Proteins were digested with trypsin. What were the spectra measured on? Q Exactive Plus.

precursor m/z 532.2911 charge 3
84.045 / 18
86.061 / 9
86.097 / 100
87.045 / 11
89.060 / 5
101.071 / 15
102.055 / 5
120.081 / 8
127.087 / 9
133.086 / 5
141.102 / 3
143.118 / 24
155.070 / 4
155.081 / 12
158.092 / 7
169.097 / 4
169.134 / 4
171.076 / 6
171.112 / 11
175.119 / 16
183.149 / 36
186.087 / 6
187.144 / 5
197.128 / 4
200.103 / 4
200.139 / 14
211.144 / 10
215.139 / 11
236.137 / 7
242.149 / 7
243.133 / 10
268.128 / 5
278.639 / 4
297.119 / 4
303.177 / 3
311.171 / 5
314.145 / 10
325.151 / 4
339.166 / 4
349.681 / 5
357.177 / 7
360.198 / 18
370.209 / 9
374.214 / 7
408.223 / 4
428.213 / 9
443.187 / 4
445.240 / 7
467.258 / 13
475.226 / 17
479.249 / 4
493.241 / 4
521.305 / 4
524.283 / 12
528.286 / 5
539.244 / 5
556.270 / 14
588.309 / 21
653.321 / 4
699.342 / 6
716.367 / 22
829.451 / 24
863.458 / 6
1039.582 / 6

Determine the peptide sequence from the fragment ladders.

Taking the precursor at m/z 532.2911 with its charge of 3+, we get a neutral mass of 1593.851 Da.

y ions read from the C-terminal end; the starting point is water plus a proton (19.018):
y1 175.119: +156.101 = R
y3 360.198: +185.079 = perhaps A + N, or G + Q (order unknown)
y4 475.226: +115.028 = D
y5 588.309: +113.083 = L/I
y6 716.367: +128.058 = Q
y7 829.451: +113.084 = L/I
y9 1039.582: +210.131 = perhaps L/I + P (order unknown)
From the end of the y ladder to the whole peptide (MH+): 555.28 = residues not identified by this step

b ions in order from the N-terminus, measured from a proton (1.007):
b2 243.133: +242.126 = perhaps E + L/I, or K + N (order unknown)
b3 357.177: +114.044 = N
b4 428.213: +71.036 = A
b5 556.270: +128.057 = Q
b6 653.321: +97.051 = P

b 653.321 plus y 829.451 differs from the neutral mass plus two protons by 113.09 = L/I

Together the steps give <gap 242.126>NAQPLLQLD<gap 185.079>R, with each open stretch written as its mass. Mass does not tell L from I, so L stands for either.

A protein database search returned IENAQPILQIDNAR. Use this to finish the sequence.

The gap of 242.126 is IE, calculated 242.127.
The gap of 185.079 is NA, calculated 185.080.
Calculated mass 1593.847 Da; observed 1593.851 Da.

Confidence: 99%
Identified fragments:
immonium L/I	86.10
PI-CO internal	183.15
y7	829.45
y6	716.37
y5	588.31
y3	360.20
immonium E-H2O	84.05
y4	475.23
y1	175.12
immonium Q	101.07
b5	556.27
a2	215.14
NAQ internal	314.15
PI internal	211.14
b2	243.13
b4	428.21
LQ internal	242.15
b3	357.18
y1-NH3	158.09
NA internal	186.09
y6-NH3	699.34
y9	1039.58
immonium E	102.06
y6-H2O^2	349.68
b5-NH3	539.24
b6	653.32
ENAQ internal	443.19
b3-H2O	339.17
AQ internal	200.10